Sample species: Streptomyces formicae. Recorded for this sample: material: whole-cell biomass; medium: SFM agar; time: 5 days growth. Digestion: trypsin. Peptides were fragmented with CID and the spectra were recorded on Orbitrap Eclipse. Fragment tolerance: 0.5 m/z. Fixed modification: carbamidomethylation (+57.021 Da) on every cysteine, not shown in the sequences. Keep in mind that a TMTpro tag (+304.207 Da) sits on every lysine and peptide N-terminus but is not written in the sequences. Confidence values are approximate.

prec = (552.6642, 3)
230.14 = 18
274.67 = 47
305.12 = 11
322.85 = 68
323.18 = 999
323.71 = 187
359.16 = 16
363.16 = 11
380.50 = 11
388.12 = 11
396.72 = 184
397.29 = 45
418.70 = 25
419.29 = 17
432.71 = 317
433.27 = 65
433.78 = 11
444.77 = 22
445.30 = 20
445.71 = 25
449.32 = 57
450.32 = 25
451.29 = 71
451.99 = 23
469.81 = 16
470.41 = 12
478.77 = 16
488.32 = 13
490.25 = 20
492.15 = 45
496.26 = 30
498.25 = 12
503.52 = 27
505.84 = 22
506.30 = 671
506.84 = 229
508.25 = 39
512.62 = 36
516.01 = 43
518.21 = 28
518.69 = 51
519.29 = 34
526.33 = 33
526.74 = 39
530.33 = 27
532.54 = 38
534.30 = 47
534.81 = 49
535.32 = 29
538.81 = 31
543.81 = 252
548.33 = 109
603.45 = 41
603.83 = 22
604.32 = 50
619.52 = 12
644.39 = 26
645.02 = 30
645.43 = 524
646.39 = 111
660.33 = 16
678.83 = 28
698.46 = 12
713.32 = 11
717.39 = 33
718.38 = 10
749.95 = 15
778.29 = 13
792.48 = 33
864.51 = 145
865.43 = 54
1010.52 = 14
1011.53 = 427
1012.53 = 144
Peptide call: AGVQGFFPPK (secure)
Mods: only the fixed ones | Theoretical neutral mass: 1654.9692 Da | Error: +0.9 ppm | Intensity explained: 65% | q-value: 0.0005 | Protein match: Acetoacetate decarboxylase (KY5_2595c, A0A291Q812) | Observed mass: 1654.971 Da | Order taken from the database: A1-G5
Interpreted peaks:
y3^2	323.18
b7^2	506.30
y3	645.43
b7	1011.53
b6^2	432.71
y4^2	396.72
b6	864.51
b7 isotope	1012.53
y3 isotope	646.39
y2	548.33
y1	451.29
b6 isotope	865.43
y2^2	274.67
b5	717.39
y4	792.48
y2-H2O	530.33
b5 isotope	718.38